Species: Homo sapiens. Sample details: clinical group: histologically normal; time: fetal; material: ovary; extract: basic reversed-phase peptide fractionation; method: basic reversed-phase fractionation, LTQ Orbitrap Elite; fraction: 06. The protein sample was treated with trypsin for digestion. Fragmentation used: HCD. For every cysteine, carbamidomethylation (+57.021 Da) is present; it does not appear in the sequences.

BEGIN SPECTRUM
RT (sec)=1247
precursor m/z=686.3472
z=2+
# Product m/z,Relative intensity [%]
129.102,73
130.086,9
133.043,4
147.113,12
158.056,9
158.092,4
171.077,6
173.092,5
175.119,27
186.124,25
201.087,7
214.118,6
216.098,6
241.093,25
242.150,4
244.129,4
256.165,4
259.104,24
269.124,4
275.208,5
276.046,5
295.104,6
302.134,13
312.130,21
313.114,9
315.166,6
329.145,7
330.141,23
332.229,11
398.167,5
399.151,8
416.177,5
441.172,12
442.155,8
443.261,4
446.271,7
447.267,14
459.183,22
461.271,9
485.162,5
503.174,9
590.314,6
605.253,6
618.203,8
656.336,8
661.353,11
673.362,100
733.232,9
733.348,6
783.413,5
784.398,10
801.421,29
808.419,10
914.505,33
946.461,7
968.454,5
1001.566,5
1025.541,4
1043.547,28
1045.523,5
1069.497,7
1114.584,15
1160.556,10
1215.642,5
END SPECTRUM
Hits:
1) [+42.0106]-NTAELQPESGKR (prob. 0.99)
Modified residues: acetylation on the N-terminus; Chemical formula: C56H94N18O22; Cleavages seen: 8 of 11; Source protein: Protein phosphatase 1G (PPM1G, O15355); Position in protein: 509-520; Organism: Homo sapiens; Precursor neutral mass: 1370.680 Da; Residues the ladder does not order: P7-E8, S9-K11
Assignments: {"175.12": "y1", "447.27": "y4", "673.36": "y6", "801.42": "y7", "914.51": "y8", "1043.55": "y9", "1114.58": "y10", "1215.64": "y11", "329.15": "b3", "158.09": "y1-NH3", "656.34": "y6-NH3", "783.41": "y7-H2O", "784.40": "y7-NH3", "1025.54": "y9-H2O", "302.13": "int TAE"}
Probable co-eluting peptide: NVDVNVKDEEGR/2 at m/z 687.34, with b2 214.12, y5 605.25, y6 733.35, y8 946.46, y9 1045.52, y10 1160.56